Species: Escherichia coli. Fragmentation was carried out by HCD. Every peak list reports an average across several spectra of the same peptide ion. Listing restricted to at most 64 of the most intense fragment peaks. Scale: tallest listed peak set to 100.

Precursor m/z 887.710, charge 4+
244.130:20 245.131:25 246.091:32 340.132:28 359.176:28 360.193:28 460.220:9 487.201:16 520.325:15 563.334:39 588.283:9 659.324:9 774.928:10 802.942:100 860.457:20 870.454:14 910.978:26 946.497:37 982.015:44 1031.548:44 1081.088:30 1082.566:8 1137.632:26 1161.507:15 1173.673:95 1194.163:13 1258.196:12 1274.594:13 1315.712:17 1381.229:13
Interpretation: NMITGAAQMDGAILVVAATDGPMPQTREHILLGR
Confidence: near certain
Not ruled out: -
Molecular formula: C151H255N45O47S3
Monoisotopic mass: 3546.8109 Da
Intensity explained: 68%
Cleavages seen: 17 of 33
Ions assigned: 802.94 y14(2+); 1031.55 y19(2+); 982.02 y18(2+); 946.50 y17(2+); 246.09 b2; 1081.09 y20(2+); 359.18 b3; 910.98 y16(2+); 1137.63 y21(2+); 245.13 internal MI; 860.46 y15(2+); 244.13 internal AAT; 1315.71 y25(2+); 1161.51 b12; 1194.16 y22(2+); 1381.23 y26(2+); 1274.59 b13; 1258.20 y24(2+); 460.22 b4; 588.28 b6; 659.32 b7